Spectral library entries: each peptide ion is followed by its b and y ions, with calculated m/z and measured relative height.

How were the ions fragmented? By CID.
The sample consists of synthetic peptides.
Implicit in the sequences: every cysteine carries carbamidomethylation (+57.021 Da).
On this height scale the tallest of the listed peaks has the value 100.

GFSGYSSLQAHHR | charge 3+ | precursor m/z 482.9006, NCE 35
[205.097:13] = b2;
[292.129:5] = b3;
[468.244:16] = y8(2+);
[512.214:1] = b5;
[549.776:12] = y9(2+);
[578.286:28] = y10(2+);
[621.802:100] = y11(2+)

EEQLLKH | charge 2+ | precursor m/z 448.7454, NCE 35
[156.077:100] = y1;
[284.172:33] = y2;
[319.703:17] = y5(2+);
[384.224:17] = y6(2+);
[397.256:33] = y3;
[500.235:33] = b4;
[510.340:33] = y4;
[613.319:50] = b5;
[638.398:17] = y5

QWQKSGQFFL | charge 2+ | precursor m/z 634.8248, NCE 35
[279.170:25] = y2;
[315.145:8] = b2;
[413.727:4] = y7(2+);
[426.239:42] = y3;
[443.204:8] = b3;
[477.756:8] = y8(2+);
[495.743:4] = b8(2+);
[554.297:21] = y4;
[569.277:100] = b9(2+);
[570.795:4] = y9(2+);
[571.299:12] = b4;
[611.319:33] = y5;
[698.351:21] = y6;
[826.446:54] = y7;
[843.411:8] = b7;
[954.504:17] = y8;
[990.479:12] = b8

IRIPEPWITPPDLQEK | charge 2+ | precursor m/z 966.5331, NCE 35
[383.277:4] = b3;
[404.214:2] = y3;
[480.329:2] = b4;
[517.298:26] = y4;
[609.372:30] = b5;
[632.325:4] = y5;
[662.351:1] = y11(2+);
[706.425:2] = b6;
[729.378:8] = y6;
[764.930:1] = b13(2+);
[826.430:100] = y7;
[828.959:5] = b14(2+);
[831.940:2] = y14(2+);
[892.504:11] = b7;
[893.480:19] = b15(2+);
[909.991:8] = y15(2+);
[927.478:41] = y8;
[1005.588:49] = b8;
[1040.562:6] = y9;
[1106.636:92] = b9;
[1203.688:3] = b10;
[1226.642:2] = y10;
[1323.694:29] = y11;
[1415.768:50] = b12;
[1528.852:9] = b13;
[1549.790:9] = y13;
[1656.911:10] = b14;
[1662.874:5] = y14;
[1785.953:4] = b15

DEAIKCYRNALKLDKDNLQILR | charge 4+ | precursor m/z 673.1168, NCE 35
[245.077:14] = b2;
[288.203:3] = y2;
[316.114:15] = b3;
[359.165:1] = b6(2+);
[401.287:8] = y3;
[429.198:3] = b4;
[500.301:10] = y8(2+);
[513.979:1] = y13(3+);
[518.748:3] = b8(2+);
[525.949:3] = b13(3+);
[529.346:22] = y4;
[551.993:2] = y14(3+);
[557.293:1] = b5;
[557.814:8] = y9(2+);
[564.291:6] = b14(3+);
[575.769:2] = b9(2+);
[604.027:4] = y15(3+);
[606.989:30] = b15(3+);
[611.288:4] = b10(2+);
[614.356:9] = y10(2+);
[642.430:14] = y5;
[645.332:71] = b16(3+);
[658.381:8] = y16(3+);
[678.404:5] = y11(2+);
[683.346:7] = b17(3+);
[711.725:41] = y17(3+);
[717.324:4] = b6;
[721.041:26] = b18(3+);
[731.877:4] = b12(2+);
[734.946:5] = y12(2+);
[754.423:100] = y18(3+);
[756.473:24] = y6;
[763.727:8] = b19(3+);
[770.464:4] = y13(2+);
[788.419:6] = b13(2+);
[792.118:57] = y19(3+);
[801.421:6] = b20(3+);
[815.797:26] = y20(3+);
[827.486:7] = y14(2+);
[839.116:6] = b21(3+);
[845.933:24] = b14(2+);
[858.811:4] = y21(3+);
[871.500:26] = y7;
[880.387:3] = b7;
[905.536:1] = y15(2+);
[909.980:3] = b15(2+);
[967.494:1] = b16(2+);
[999.595:7] = y8;
[1114.621:4] = y9;
[1227.706:2] = y10

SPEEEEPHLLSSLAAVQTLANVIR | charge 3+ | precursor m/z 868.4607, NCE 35
[288.203:8] = y2;
[314.135:1] = b3;
[343.221:2] = y6(2+);
[387.271:6] = y3;
[443.177:4] = b4;
[457.775:6] = y8(2+);
[468.191:3] = b8(2+);
[501.314:39] = y4;
[507.309:1] = y9(2+);
[524.733:3] = b9(2+);
[542.827:3] = y10(2+);
[572.352:58] = y5;
[578.346:2] = y11(2+);
[581.275:5] = b10(2+);
[624.791:10] = b11(2+);
[634.888:2] = y12(2+);
[668.307:7] = b12(2+);
[678.404:5] = y13(2+);
[685.436:32] = y6;
[701.262:8] = b6;
[721.920:12] = y14(2+);
[724.849:10] = b13(2+);
[760.367:25] = b14(2+);
[778.462:21] = y15(2+);
[786.483:47] = y7;
[795.886:47] = b15(2+);
[798.315:9] = b7;
[845.420:78] = b16(2+);
[903.533:2] = y17(2+);
[909.449:30] = b17(2+);
[914.542:40] = y8;
[935.374:4] = b8;
[952.060:18] = y18(2+);
[959.973:39] = b18(2+);
[1013.610:17] = y9;
[1016.515:56] = b19(2+);
[1048.458:2] = b9;
[1052.034:70] = b20(2+);
[1081.102:4] = y20(2+);
[1084.647:17] = y10;
[1109.055:27] = b21(2+);
[1145.624:7] = y21(2+);
[1155.684:10] = y11;
[1158.589:45] = b22(2+);
[1161.542:9] = b10;
[1215.132:100] = b23(2+);
[1248.574:5] = b11;
[1258.671:2] = y23(2+);
[1335.606:3] = b12;
[1355.801:2] = y13;
[1442.833:2] = y14;
[1448.690:2] = b13;
[1519.728:3] = b14;
[1590.765:9] = b15;
[1689.833:2] = b16

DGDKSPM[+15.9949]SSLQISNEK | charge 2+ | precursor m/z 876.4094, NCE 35
[288.083:25] = b3;
[390.198:6] = y3;
[416.178:9] = b4;
[417.669:6] = b8(2+);
[459.748:3] = y8(2+);
[477.230:19] = y4;
[503.210:19] = b5;
[517.727:6] = b10(2+);
[576.782:6] = y10(2+);
[581.756:3] = b11(2+);
[590.314:100] = y5;
[600.262:6] = b6;
[638.298:6] = b12(2+);
[668.824:9] = y12(2+);
[718.373:12] = y6;
[732.872:19] = y13(2+);
[738.835:3] = b14(2+);
[747.298:12] = b7;
[790.385:6] = y14(2+);
[803.357:6] = b15(2+);
[818.896:69] = y15(2+);
[831.457:12] = y7;
[834.330:12] = b8;
[918.489:6] = y8;
[1005.521:9] = y9;
[1034.446:6] = b10;
[1162.505:6] = b11;
[1249.609:41] = y11;
[1275.589:16] = b12;
[1336.641:16] = y12

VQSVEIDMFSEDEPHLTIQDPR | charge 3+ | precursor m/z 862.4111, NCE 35
[272.172:19] = y2;
[315.166:2] = b3;
[387.199:2] = y3;
[414.235:2] = b4;
[515.257:1] = y4;
[538.796:3] = y9(2+);
[543.277:2] = b5;
[603.317:3] = y10(2+);
[628.341:2] = y5;
[656.361:3] = b6;
[660.831:10] = y11(2+);
[725.352:2] = y12(2+);
[729.389:3] = y6;
[768.868:7] = y13(2+);
[771.388:4] = b7;
[842.473:9] = y7;
[902.429:2] = b8;
[907.923:9] = y15(2+);
[928.922:1] = b16(2+);
[965.436:24] = y16(2+);
[979.532:2] = y8;
[1021.978:19] = y17(2+);
[1035.988:3] = b18(2+);
[1049.497:4] = b9;
[1076.585:2] = y9;
[1086.499:39] = y18(2+);
[1100.017:2] = b19(2+);
[1136.529:21] = b10;
[1157.531:45] = b20(2+);
[1179.550:100] = y20(2+);
[1205.627:1] = y10;
[1265.572:6] = b11;
[1380.599:2] = b12;
[1509.641:1] = b13

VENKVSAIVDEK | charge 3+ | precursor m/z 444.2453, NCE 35
[147.113:2] = y1;
[229.118:33] = b2;
[245.629:8] = y4(2+);
[276.155:65] = y2;
[285.666:2] = b5(2+);
[302.171:18] = y5(2+);
[329.182:6] = b6(2+);
[337.690:4] = y6(2+);
[343.161:4] = b3;
[364.701:13] = b7(2+);
[381.206:8] = y7(2+);
[391.182:23] = y3;
[421.243:23] = b8(2+);
[430.740:2] = y8(2+);
[470.777:6] = b9(2+);
[471.256:14] = b4;
[490.251:78] = y4;
[494.787:5] = y9(2+);
[528.290:58] = b10(2+);
[551.809:100] = y10(2+);
[570.325:10] = b5;
[603.335:27] = y5;
[616.330:66] = y11(2+);
[657.357:10] = b6;
[674.372:11] = y6;
[728.394:36] = b7;
[761.404:14] = y7;
[841.478:12] = b8;
[860.472:4] = y8

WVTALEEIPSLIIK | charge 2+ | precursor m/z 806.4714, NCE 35
[260.197:4] = y2;
[286.155:6] = b2;
[373.281:4] = y3;
[387.203:5] = b3;
[458.240:4] = b4;
[486.365:1] = y4;
[571.324:21] = b5;
[573.397:4] = y5;
[577.855:2] = y10(2+);
[663.898:6] = y12(2+);
[670.450:100] = y6;
[700.366:16] = b6;
[713.432:3] = y13(2+);
[783.534:33] = y7;
[829.409:18] = b7;
[912.576:37] = y8;
[942.493:44] = b8;
[1039.546:4] = b9;
[1041.619:67] = y9;
[1126.578:2] = b10;
[1154.703:24] = y10;
[1225.740:13] = y11;
[1239.662:6] = b11;
[1326.788:38] = y12;
[1352.746:12] = b12;
[1465.830:7] = b13

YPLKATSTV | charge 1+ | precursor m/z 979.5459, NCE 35
[374.207:9] = b3;
[502.302:29] = b4;
[573.340:24] = b5;
[606.346:32] = y6;
[674.387:37] = b6;
[719.430:10] = y7;
[761.419:47] = b7;
[816.483:7] = y8;
[862.467:100] = b8

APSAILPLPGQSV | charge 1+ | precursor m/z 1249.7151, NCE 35
[440.250:4] = b5;
[487.251:51] = y5;
[553.334:16] = b6;
[600.335:3] = y6;
[650.387:10] = b7;
[697.388:100] = y7;
[763.471:71] = b8;
[810.472:47] = y8;
[860.524:3] = b9;
[917.545:7] = b10;
[923.556:3] = y9;
[994.593:2] = y10;
[1045.604:37] = b11;
[1081.625:4] = y11;
[1132.636:23] = b12;
[1178.678:3] = y12

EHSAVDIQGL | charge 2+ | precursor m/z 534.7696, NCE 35
[189.123:40] = y2;
[267.109:3] = b2;
[317.182:32] = y3;
[354.141:6] = b3;
[376.682:27] = b7(2+);
[425.178:5] = b4;
[430.266:13] = y4;
[440.712:49] = b8(2+);
[469.222:88] = b9(2+);
[470.248:37] = y9(2+);
[524.246:44] = b5;
[545.293:19] = y5;
[639.273:22] = b6;
[644.361:3] = y6;
[752.357:58] = b7;
[802.430:3] = y8;
[880.416:100] = b8;
[937.437:19] = b9